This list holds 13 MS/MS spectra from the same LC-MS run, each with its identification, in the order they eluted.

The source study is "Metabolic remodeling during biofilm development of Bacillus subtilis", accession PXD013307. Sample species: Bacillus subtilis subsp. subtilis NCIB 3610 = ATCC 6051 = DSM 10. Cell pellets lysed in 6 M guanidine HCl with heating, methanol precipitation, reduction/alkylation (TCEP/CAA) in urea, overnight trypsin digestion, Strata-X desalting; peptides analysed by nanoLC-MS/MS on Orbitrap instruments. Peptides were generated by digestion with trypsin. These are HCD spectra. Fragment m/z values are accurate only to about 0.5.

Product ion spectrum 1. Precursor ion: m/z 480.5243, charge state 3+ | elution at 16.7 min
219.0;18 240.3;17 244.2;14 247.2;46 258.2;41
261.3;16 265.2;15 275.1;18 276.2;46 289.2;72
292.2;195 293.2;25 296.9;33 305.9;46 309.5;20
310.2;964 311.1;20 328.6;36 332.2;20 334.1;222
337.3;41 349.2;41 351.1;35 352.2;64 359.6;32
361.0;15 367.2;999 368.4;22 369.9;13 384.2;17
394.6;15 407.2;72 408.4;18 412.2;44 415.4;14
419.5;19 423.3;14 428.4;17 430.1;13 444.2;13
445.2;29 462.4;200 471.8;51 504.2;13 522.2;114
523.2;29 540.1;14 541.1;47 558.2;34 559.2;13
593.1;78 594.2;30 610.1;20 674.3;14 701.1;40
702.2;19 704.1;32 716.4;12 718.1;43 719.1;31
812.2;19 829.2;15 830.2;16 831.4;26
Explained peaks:
276.2 → y2
407.2 → y3
522.2 → y4
593.1 → y5
258.2 → y2-18
412.2 → b3-18
523.2 → y4 isotope
594.2 → y5 isotope
Best candidate: EYHEC[Carbamidomethyl]QADMEK
ID confidence: 0.90
Could also be: none

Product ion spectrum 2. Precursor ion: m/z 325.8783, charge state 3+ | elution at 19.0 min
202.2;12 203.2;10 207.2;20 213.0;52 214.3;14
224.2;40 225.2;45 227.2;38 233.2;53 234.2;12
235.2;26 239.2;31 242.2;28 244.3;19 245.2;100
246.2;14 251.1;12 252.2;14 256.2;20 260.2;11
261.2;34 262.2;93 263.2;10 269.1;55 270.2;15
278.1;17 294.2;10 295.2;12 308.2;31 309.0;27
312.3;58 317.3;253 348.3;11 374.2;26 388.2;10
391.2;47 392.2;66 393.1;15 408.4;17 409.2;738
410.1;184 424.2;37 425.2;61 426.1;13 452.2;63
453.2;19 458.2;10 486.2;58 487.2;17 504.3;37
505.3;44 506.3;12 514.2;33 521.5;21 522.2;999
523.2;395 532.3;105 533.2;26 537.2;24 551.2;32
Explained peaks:
425.2 → y3
452.2 → b4
551.2 → b5
426.1 → y3 isotope
453.2 → b4 isotope
Best candidate: VRPVVIHR
ID confidence: 0.90
Could also be: none

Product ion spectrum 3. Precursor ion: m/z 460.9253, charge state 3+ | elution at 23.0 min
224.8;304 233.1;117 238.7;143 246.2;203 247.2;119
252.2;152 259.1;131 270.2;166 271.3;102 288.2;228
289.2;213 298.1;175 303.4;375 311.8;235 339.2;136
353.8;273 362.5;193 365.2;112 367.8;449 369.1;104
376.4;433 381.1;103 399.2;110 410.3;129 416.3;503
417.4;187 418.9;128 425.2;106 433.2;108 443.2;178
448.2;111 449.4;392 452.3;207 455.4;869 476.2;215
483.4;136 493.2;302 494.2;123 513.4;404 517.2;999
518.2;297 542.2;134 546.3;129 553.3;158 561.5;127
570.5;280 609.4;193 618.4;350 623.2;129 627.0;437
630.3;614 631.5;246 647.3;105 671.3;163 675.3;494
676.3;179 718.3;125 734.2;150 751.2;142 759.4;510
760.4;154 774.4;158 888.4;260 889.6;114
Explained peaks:
288.2 → y2
416.3 → y3
517.2 → y4
259.1 → y4^2+
630.3 → y5
759.4 → y6
888.4 → y7
513.4 → y8^2+
570.5 → y9^2+
627.0 → y10^2+
493.2 → b4
311.8 → b5^2+
376.4 → b6^2+
433.2 → b7^2+
483.4 → b8^2+
270.2 → y2-18
399.2 → y3-17
339.2 → b3-17
417.4 → y3 isotope
494.2 → b4 isotope
518.2 → y4 isotope
760.4 → y6 isotope
889.6 → y7 isotope
Best candidate: KLNHEELTQLR
ID confidence: 0.99
Could also be: none

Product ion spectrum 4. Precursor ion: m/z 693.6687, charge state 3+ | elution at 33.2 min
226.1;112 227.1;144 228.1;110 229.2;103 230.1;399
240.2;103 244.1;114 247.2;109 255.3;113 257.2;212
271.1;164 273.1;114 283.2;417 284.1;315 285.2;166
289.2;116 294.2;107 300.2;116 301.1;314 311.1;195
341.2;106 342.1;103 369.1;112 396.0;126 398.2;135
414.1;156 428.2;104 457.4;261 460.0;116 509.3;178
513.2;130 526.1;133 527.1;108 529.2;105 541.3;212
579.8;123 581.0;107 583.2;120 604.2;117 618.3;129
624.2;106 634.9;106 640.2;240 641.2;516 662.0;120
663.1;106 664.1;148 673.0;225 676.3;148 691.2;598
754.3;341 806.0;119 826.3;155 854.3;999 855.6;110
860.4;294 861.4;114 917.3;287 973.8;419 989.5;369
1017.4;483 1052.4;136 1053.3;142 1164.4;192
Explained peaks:
294.2 → y2
583.2 → y5
640.2 → y6
1052.4 → y10
826.3 → y15^2+
428.2 → b4
541.3 → b5
271.1 → b5^2+
664.1 → b12^2+
Best candidate: KGEIIDENQPDSIGSSDFK
ID confidence: 0.90
Could also be: none

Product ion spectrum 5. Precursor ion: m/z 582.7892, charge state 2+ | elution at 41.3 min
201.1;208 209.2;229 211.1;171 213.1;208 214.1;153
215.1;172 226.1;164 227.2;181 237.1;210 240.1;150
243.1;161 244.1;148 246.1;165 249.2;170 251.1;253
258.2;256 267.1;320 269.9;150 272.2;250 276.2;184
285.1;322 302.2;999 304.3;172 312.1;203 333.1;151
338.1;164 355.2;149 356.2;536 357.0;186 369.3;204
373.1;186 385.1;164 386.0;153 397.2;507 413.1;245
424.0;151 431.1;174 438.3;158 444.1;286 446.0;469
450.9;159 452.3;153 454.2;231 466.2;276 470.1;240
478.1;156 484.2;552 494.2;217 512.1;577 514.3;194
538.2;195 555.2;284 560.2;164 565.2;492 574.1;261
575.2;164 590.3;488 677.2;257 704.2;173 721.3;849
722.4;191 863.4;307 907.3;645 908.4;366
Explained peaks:
276.2 → y2
590.3 → y5
721.3 → y6
907.3 → y7
454.2 → y7^2+
258.2 → b3
444.1 → b4
240.1 → b3-18
574.1 → p-18^2+
722.4 → y6 isotope
908.4 → y7 isotope
Best candidate: SGLWMSNLEK
ID confidence: 0.90
Could also be: none

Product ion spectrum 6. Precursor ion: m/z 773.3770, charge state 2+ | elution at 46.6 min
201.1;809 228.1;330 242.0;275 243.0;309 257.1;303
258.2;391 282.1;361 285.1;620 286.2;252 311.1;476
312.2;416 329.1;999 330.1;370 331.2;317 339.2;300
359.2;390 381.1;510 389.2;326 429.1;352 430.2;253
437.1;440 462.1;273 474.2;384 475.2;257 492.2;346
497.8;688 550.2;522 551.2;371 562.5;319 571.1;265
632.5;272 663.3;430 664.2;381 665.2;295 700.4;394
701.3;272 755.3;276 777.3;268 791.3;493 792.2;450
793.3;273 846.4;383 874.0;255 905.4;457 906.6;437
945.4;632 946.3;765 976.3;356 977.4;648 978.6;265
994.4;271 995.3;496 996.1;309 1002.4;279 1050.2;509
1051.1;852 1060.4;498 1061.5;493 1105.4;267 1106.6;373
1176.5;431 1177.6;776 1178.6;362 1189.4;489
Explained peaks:
632.5 → y6
846.4 → y8
945.4 → y9
1002.4 → y10
381.1 → b3
700.4 → b6
Best candidate: GYC[Carbamidomethyl]YGVVDAMVIAK
ID confidence: 0.90
Could also be: none

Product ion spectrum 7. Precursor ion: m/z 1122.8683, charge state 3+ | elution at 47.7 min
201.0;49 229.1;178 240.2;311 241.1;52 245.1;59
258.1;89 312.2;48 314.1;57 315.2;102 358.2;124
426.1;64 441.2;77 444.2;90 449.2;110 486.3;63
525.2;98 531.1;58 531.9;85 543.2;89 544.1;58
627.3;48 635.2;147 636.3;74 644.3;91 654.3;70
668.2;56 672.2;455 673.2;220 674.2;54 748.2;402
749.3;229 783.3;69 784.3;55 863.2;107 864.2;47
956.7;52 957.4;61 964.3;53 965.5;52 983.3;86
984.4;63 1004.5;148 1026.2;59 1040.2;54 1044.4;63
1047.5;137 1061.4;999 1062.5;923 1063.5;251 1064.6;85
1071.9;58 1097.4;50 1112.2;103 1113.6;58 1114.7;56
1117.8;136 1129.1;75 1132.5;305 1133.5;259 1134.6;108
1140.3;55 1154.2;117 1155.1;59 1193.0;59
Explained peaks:
449.2 → y3
635.2 → y5
748.2 → y6
863.2 → y7
964.3 → y8
1061.4 → y9
1132.5 → y10
957.4 → y17^2+
229.1 → b2
358.2 → b3
486.3 → b4
543.2 → b5
672.2 → b6
983.3 → b9
525.2 → b5-18
654.3 → b6-18
201.0 → a2
644.3 → a6
636.3 → y5 isotope
673.2 → b6 isotope
749.3 → y6 isotope
864.2 → y7 isotope
984.4 → b9 isotope
1133.5 → y10 isotope
Best candidate: LDEKGEPTLELNDKGGYFDLAPTDLGENC[Carbamidomethyl]R
ID confidence: 0.99
Could also be: none

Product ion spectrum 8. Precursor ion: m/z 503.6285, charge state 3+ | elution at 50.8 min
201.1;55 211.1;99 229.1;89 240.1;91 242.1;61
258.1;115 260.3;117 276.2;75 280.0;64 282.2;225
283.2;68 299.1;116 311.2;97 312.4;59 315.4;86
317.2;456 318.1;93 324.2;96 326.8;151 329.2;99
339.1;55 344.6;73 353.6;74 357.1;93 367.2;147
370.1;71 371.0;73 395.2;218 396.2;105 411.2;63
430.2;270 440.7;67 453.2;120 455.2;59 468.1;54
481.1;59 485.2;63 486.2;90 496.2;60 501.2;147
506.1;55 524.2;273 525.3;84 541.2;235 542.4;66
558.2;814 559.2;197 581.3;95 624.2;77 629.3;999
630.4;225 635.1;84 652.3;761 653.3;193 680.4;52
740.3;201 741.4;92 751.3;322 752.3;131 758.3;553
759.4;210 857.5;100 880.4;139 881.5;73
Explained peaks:
317.2 → y3
430.2 → y4
501.2 → y5
558.2 → y6
629.3 → y7
315.4 → y7^2+
758.3 → y8
857.5 → y9
282.2 → b3
395.2 → b4
524.2 → b5
652.3 → b6
751.3 → b7
880.4 → b8
440.7 → b8^2+
242.1 → y2-18
299.1 → y3-18
541.2 → y6-17
740.3 → y8-18
506.1 → b5-18
367.2 → a4 or b7-18^2+
525.3 → b5 isotope
542.4 → y6-17 isotope
559.2 → y6 isotope
630.4 → y7 isotope
653.3 → b6 isotope
741.4 → y8-18 isotope
752.3 → b7 isotope
759.4 → y8 isotope
881.5 → b8 isotope
Best candidate: APLIEQVEAGAIGLK
ID confidence: 0.99
Could also be: none

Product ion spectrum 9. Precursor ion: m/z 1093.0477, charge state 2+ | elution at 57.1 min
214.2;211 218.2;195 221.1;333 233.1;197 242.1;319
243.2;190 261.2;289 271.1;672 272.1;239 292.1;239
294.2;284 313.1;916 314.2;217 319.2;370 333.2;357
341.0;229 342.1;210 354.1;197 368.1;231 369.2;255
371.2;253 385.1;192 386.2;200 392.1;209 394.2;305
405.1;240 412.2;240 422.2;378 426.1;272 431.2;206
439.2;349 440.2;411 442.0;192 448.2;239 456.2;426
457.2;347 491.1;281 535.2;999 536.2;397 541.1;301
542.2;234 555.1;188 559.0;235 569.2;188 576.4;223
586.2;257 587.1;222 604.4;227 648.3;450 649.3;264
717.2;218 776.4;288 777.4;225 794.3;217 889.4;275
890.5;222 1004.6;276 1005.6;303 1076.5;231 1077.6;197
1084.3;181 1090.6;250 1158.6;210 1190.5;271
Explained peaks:
294.2 → y2
422.2 → y3
535.2 → y4
794.3 → y6
1158.6 → y9
313.1 → b3
426.1 → b4
555.1 → b5
405.1 → y3-17
776.4 → y6-18
536.2 → y4 isotope
Best candidate: AIQLETEIENSYC[Carbamidomethyl]VLQFK
ID confidence: 0.90
Could also be: none

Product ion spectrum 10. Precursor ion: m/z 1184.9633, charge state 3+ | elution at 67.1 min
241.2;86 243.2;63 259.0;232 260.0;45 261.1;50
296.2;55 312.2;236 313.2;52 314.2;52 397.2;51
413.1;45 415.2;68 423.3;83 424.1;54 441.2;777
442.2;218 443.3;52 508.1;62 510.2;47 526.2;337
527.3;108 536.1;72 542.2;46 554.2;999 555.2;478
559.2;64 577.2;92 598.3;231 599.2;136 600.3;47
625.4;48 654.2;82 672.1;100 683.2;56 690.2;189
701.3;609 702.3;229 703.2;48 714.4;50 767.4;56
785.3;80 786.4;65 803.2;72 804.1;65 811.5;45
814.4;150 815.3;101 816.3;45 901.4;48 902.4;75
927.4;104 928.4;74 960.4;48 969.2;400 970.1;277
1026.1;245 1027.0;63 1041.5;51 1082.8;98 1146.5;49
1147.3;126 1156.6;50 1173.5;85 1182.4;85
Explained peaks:
598.3 → y6
927.4 → y10
714.4 → y15^2+
969.2 → y20^2+
1026.1 → y21^2+
1146.5 → y23^2+
1182.4 → y24^2+
312.2 → b3
441.2 → b4
554.2 → b5
701.3 → b6
814.4 → b7
901.4 → b8
1173.5 → b11-17
413.1 → a4
526.2 → a5
442.2 → b4 isotope
555.2 → b5 isotope
702.3 → b6 isotope
815.3 → b7 isotope
928.4 → y10 isotope
Best candidate: [Gln->pyro-Glu]-QAEEIFISSTTAEIIPVVTLDGQSIGSGKPGPVTK
ID confidence: 0.90
Could also be: none

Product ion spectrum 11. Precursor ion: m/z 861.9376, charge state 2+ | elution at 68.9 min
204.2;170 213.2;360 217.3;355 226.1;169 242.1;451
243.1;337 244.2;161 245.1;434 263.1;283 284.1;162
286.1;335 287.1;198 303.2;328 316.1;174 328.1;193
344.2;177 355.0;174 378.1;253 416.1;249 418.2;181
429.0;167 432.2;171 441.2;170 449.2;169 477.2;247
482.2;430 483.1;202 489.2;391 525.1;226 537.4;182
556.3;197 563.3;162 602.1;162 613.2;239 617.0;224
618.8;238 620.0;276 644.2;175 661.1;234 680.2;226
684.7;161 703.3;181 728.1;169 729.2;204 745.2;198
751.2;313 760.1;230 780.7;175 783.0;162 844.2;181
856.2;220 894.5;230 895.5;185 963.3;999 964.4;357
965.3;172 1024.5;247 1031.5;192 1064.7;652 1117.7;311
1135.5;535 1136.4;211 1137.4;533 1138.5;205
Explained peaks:
418.2 → y4
703.3 → y7
1031.5 → y10
416.1 → b3
563.3 → b4
1135.5 → b9
242.1 → y2-18
1136.4 → b9 isotope
Best candidate: [Acetyl]-MLEFETNIDGLASIK
ID confidence: 0.90
Could also be: none

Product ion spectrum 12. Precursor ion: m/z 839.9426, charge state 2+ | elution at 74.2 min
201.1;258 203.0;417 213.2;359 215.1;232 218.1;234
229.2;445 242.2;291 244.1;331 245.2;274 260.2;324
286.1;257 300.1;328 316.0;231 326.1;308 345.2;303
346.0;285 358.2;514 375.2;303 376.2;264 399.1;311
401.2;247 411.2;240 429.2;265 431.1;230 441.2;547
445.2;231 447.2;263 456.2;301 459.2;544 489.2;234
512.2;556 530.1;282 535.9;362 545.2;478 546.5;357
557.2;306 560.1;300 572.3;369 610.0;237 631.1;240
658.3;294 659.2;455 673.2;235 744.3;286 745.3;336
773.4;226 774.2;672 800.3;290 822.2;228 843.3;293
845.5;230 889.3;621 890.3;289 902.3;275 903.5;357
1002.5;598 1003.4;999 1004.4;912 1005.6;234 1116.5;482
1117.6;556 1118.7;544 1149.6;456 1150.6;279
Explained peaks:
218.1 → y2
572.3 → y5
774.2 → y7
889.3 → y8
445.2 → y8^2+
1002.5 → y9
1149.6 → y10
530.1 → b5
201.1 → y2-17
326.1 → b3-18
512.2 → b5-18
659.2 → b6-18
203.0 → a2
316.0 → a3
431.1 → a4
441.2 → y4-18 or b4-18
459.2 → y4 or b4
890.3 → y8 isotope
1150.6 → y10 isotope
Best candidate: ETLDAFIDAMIQIAK
ID confidence: 0.99
Could also be: none

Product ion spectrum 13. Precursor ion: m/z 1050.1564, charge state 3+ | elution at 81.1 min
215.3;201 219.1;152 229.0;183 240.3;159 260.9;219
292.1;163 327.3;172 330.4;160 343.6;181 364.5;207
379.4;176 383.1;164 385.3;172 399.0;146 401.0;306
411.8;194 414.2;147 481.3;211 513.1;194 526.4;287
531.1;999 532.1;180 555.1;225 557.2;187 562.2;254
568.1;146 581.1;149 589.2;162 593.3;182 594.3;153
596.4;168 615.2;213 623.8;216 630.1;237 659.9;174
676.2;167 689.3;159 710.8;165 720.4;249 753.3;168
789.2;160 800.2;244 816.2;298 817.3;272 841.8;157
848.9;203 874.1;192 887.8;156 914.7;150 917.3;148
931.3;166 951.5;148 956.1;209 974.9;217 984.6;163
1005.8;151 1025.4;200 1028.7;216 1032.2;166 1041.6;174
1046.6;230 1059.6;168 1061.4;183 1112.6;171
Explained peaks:
531.1 → y5
630.1 → y6
816.2 → y7
917.3 → y8
589.2 → y10^2+
229.0 → b2
513.1 → y5-18
532.1 → y5 isotope
Best candidate: DIANIQDADLFVYNSEYMETWVPSAEK
ID confidence: 0.90
Could also be: none